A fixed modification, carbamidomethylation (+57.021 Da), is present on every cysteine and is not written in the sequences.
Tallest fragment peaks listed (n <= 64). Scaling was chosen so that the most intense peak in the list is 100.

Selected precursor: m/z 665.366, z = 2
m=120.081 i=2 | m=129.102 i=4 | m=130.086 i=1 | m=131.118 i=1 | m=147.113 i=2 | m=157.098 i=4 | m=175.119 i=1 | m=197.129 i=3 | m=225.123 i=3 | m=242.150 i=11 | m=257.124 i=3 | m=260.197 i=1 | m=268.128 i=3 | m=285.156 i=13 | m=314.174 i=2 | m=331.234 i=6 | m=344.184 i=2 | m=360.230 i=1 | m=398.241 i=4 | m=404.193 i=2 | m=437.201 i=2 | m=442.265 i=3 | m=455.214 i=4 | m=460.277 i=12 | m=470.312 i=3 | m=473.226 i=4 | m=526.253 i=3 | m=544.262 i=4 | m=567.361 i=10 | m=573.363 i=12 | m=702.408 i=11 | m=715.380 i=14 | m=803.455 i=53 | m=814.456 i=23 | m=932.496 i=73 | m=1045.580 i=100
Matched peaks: 129.10 is a(1), 130.09 is y(1)-NH3, 147.11 is y(1), 157.10 is b(1), 242.15 is int QL, 260.20 is y(2), 268.13 is b(2)-NH3, 285.16 is b(2), 314.17 is int IEA, 331.23 is y(3), 344.18 is int LET, 398.24 is b(3), 442.27 is y(4)-H2O, 460.28 is y(4), 473.23 is int LETE, 573.36 is y(5), 702.41 is y(6), 803.46 is y(7), 932.50 is y(8), 1045.58 is y(9)
Possible identities:
* [Carbamyl]-LQLETEIEALK 85%
Modified residues: carbamylation on the N-terminus | Formula: C58H100N14O21 | Theoretical neutral mass: 1328.7187 Da | Share of listed intensity explained: 80% | Backbone bonds with an ion: 10 of 10 | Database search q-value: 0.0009 | From protein: Keratin, type I cytoskeletal 18 (KRT18, P05783) | Species: Homo sapiens

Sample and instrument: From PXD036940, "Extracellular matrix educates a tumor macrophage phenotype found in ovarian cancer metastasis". Material from Homo sapiens was analysed. Sample conditions: clinical group: ovarian cancer metastasis; extract: ECM enrichment, urea solubilization, trypsin digest. Protease for the digest: trypsin. The mass spectrometer used for acquisition was Q Exactive.